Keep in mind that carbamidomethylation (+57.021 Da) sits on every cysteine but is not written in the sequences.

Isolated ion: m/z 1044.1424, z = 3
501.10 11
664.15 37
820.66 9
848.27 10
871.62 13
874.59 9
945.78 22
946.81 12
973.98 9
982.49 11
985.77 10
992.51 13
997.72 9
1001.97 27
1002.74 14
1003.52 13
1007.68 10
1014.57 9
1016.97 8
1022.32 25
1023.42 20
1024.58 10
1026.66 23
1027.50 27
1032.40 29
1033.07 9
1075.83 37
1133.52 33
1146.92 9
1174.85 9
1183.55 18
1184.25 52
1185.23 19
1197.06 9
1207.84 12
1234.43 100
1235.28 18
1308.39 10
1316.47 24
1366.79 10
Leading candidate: CN[Ammonia-loss]ENYTTDFIFNLYSEEGKGIFDSRK
Confidence: 0.20
Next best: CNEN[Ammonia-loss]YTTDFIFNLYSEEGKGIFDSRK, 0.20
Neutral mass: 3129.405 Da
Interpreted peaks (first sequence): 501.10 -> b4, 664.15 -> b5, 848.27 -> b7-H2O, 945.78 -> y16++, 1001.97 -> y17++, 1007.68 -> y9, 1075.83 -> y18++, 1133.52 -> y19++, 1183.55 -> b20++ or y20++, 1234.43 -> y21++

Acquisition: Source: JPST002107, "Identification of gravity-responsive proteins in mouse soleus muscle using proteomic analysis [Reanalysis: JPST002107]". Source species: Mus musculus. Soleus muscle proteins, apparently split into soluble and insoluble fractions, tryptic digestion, LC-MS/MS data-dependent acquisition on LTQ Orbitrap Elite; Mascot search against UniProt, 1% FDR; label-free quantification in Progenesis. The proteins were cleaved with trypsin. The data come from LTQ Orbitrap Elite. MS2 resolution: low (0.5 m/z tolerance).